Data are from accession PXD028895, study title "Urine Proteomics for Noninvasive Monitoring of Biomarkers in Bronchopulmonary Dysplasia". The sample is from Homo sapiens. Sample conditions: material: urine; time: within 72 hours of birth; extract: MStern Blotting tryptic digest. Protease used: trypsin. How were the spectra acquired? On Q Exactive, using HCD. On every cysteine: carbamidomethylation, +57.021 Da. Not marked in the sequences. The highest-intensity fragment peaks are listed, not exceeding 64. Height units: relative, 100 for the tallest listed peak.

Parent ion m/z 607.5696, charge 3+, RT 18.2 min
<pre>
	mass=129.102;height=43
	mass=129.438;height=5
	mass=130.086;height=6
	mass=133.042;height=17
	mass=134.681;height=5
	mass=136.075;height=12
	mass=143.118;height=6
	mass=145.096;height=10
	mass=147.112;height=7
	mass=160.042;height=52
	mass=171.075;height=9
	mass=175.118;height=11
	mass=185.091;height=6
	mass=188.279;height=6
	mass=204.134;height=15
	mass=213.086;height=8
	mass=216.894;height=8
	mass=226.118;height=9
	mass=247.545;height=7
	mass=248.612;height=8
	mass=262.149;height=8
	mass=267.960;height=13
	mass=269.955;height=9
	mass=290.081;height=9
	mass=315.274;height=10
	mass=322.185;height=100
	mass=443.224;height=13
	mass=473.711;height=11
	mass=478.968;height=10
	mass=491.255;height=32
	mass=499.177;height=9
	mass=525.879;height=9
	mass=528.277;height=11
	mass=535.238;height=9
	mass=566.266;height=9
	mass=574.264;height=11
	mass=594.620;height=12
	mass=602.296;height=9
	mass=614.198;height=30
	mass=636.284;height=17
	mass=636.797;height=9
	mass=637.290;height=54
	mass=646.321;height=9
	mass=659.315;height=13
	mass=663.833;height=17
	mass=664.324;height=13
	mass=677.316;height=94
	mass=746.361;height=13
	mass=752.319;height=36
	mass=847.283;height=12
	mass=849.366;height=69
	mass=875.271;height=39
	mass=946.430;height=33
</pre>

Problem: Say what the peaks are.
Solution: 133.042 (immonium C(cam)); 175.118 (y1); 322.185 (y2); 473.711 (y8++); 637.290 (y5); 752.319 (y6); 847.283 (a7); 849.366 (y7); 875.271 (b7); 946.430 (y8)

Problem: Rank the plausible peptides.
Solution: {"TCSNHDCPPDAEDFR": "secure"}